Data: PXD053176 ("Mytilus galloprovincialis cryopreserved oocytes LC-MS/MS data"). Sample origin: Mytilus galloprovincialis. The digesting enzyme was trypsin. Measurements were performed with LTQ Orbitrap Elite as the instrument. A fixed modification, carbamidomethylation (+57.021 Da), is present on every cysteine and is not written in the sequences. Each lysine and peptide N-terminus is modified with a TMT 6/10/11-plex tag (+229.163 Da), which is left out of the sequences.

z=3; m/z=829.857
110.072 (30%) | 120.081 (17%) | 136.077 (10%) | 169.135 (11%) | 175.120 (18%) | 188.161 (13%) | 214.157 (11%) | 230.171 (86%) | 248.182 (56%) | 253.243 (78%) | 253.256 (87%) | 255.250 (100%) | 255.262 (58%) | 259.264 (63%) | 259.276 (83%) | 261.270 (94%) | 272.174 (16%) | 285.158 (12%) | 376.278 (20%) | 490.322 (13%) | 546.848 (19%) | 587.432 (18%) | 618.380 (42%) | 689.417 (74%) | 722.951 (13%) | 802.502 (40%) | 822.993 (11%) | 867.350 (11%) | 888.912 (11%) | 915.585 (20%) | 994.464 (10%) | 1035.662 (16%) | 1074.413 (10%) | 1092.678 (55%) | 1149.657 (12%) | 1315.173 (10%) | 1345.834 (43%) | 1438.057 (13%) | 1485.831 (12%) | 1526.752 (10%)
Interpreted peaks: y1 +K at 376.278; y2 +N at 490.322; y4 +GA at 618.380; y5 +A at 689.417; y6 +L at 802.502; y7 +I at 915.585; b1 +K at 587.432; b5 at 1035.662; b6 +G at 1092.678; b6(2+) at 546.848; b9 +PVG at 1345.834; b10(2+) +V at 722.951; internal GVQ at 285.158; Imm-F at 120.081; whole tag at 230.171
ID: KIFTSGPVGVQILAGANK
Probability: 90%
Modified residues: only the fixed ones; Elemental formula: C106[13C]12H198N25[15N]3O29; Explained intensity: 37%; Bonds covered: 11 of 17; Protein match: BtpA domain containing protein (MGAL_10B046359, A0A8B6CQ73); Location: 89-106; Order not fixed by the main ion series: I2-S5, P7-G9, G15-A16